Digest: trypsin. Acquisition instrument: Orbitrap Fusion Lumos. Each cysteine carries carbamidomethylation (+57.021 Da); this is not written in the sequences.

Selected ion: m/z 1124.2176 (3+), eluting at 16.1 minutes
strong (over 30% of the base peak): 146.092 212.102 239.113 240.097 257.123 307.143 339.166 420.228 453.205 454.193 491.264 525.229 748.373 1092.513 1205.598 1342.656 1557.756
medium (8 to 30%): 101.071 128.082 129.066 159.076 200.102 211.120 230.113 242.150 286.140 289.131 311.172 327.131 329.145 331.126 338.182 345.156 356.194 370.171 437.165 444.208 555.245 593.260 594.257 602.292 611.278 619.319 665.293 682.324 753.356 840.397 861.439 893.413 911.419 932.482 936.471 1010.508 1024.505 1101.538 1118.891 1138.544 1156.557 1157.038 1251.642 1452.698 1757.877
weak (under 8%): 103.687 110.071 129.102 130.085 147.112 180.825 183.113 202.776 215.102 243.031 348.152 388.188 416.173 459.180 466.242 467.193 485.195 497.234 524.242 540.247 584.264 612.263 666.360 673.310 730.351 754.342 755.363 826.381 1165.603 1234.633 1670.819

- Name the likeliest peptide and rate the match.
  QQVDASAASAIQSDQLSLSQHLCALEQALCK
Conf.: 0.99
Not ruled out: none close

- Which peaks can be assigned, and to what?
  101.07	a1
110.07	imm H
129.10	y1-H2O
130.09	y1-NH3
147.11	y1
159.08	int AS
200.10	int QA
212.10	int ASA-H2O
215.10	int VD
230.11	int ASA
239.11	b2-H2O
240.10	b2-NH3
242.15	int IQ
257.12	b2
286.14	int VDA
289.13	y2-H2O
307.14	y2
329.15	int EQA
331.13	int QSD
338.18	b3-H2O
339.17	b3-NH3
345.16	int LCA
356.19	b3
420.23	y3
444.21	int IQSD
453.21	b4-H2O
454.19	b4-NH3
459.18	int QSDQ
466.24	int LSQH
491.26	y4
524.24	b5-H2O
525.23	b5-NH3
602.29	y5-NH3
611.28	b6-H2O
612.26	b6-NH3
619.32	y5
682.32	b7-H2O
730.35	y6-H2O
748.37	y6
753.36	b8-H2O
754.34	b8-NH3
840.40	b9-H2O
861.44	y7
911.42	b10-H2O
932.48	y8
1024.51	b11-H2O
1092.51	y9
1156.56	y20-NH3++
1205.60	y10
1342.66	y11
1452.70	y12-H2O
1557.76	y13
1670.82	y14
1757.88	y15

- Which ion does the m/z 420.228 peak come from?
  m/z 420.228 represents y3, namely the last 3 residues (LCK), charge 1+.

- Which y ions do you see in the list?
  y1, y2, y3, y4, y5, y6, y7, y8, y9, y10, y11, y13, y14 and y15.

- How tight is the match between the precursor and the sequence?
  Calc. m/z 1124.2170, error +0.5 ppm.

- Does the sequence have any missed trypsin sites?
  No missed sites.